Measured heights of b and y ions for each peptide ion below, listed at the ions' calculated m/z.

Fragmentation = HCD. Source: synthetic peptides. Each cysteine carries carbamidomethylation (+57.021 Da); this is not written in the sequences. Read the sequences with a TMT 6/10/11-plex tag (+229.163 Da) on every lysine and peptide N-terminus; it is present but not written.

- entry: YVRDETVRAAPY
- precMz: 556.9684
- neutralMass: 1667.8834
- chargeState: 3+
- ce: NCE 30
182.081 / 10 y1, 279.134 / 999 y2, 324.705 / 155 b3++, 350.171 / 31 y3, 382.219 / 402 b4++, 393.234 / 41 b1, 446.740 / 278 b5++, 492.302 / 62 b2, 497.264 / 72 b6++, 546.798 / 62 b7++,
577.309 / 41 y5, 589.302 / 21 y10++, 624.849 / 41 b8++, 638.836 / 41 y11++, 676.378 / 124 y6, 695.886 / 41 b10++, 777.425 / 134 y7, 906.468 / 82 y8, 1021.495 / 41 y9

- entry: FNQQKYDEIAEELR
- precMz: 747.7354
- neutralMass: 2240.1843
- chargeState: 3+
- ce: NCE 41
175.119 / 849 y1, 288.203 / 999 y2, 377.239 / 300 b1, 417.246 / 290 y3, 491.282 / 260 b2, 546.288 / 80 y4, 552.832 / 260 b5++, 617.325 / 180 y5, 619.340 / 210 b3, 634.364 / 70 b6++,
691.877 / 809 b7++, 730.409 / 260 y6, 747.399 / 270 b4, 747.904 / 120 y10++, 756.398 / 709 b8++, 811.933 / 40 y11++, 812.940 / 210 b9++, 848.459 / 160 b10++, 859.452 / 629 y7, 875.962 / 20 y12++,
912.980 / 130 b11++, 932.984 / 70 y13++, 974.479 / 160 y8, 977.502 / 60 b12++, 1034.044 / 90 b13++, 1137.542 / 200 y9, 1494.800 / 20 y10

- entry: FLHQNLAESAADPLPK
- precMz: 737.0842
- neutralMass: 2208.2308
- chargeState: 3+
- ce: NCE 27
237.168 / 50 y2++, 342.236 / 70 y4++, 376.276 / 110 y1, 377.239 / 20 b1, 378.224 / 50 b4++, 399.750 / 10 y5++, 435.245 / 270 b5++, 473.328 / 999 y2, 490.323 / 20 b2, 491.787 / 340 b6++,
527.306 / 330 b7++, 578.824 / 20 y9++, 586.413 / 70 y3, 591.827 / 470 b8++, 635.343 / 260 b9++, 670.862 / 150 b10++, 683.465 / 909 y4, 706.380 / 190 b11++, 763.894 / 639 b12++, 798.492 / 200 y5,
812.420 / 40 b13++, 868.962 / 30 b14++, 869.529 / 150 y6, 940.567 / 40 y7, 982.567 / 30 b6, 1027.599 / 80 y8, 1053.604 / 40 b7, 1156.641 / 30 y9, 1182.647 / 20 b8, 1227.678 / 10 y10,
1411.753 / 10 b11, 1526.780 / 50 b12